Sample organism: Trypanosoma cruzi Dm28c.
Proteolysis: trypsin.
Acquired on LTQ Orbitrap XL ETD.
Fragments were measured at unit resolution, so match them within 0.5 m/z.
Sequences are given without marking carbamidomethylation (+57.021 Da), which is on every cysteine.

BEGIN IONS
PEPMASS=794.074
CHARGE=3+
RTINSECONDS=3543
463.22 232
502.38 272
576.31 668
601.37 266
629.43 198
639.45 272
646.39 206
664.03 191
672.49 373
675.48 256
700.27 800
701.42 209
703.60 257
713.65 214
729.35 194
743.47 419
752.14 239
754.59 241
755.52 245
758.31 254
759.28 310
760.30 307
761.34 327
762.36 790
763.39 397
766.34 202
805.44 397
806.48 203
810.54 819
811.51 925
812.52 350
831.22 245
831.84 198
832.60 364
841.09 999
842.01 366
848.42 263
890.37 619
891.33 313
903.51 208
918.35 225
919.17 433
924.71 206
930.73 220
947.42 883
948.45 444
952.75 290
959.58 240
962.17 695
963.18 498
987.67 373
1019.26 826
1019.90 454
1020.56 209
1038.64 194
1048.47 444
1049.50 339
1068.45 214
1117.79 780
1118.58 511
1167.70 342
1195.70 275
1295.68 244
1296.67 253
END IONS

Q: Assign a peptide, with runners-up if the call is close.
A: VKELMVAPEGMFTGQSVLCGVK - confident, 99%

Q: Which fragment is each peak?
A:
ion	m/z
y4	463.22
y5	576.31
y7	762.36
y8	890.37
y9	947.42
y10	1048.47
y12++	664.03
y15++	805.44
y16++	841.09
y21+++	761.34
b5	601.37
b6	700.27
b18++	959.58
b21++	1117.79
y16-H2O++	831.84
b6 13C	701.42
y7 13C	763.39
y8 13C	891.33
y9 13C	948.45
y10 13C	1049.50

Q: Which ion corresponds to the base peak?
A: The m/z 841.09 peak is y16++, meaning the last 16 residues (APEGMFTGQSVLCGVK), charge 2+.

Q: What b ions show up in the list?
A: b5, b6, b18 and b21.

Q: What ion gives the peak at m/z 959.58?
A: The ion at m/z 959.58 is b18++, corresponding to the first 18 residues (VKELMVAPEGMFTGQSVL), charge 2+.

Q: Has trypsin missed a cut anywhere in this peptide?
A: No cut occurred after K2, so the count is 1.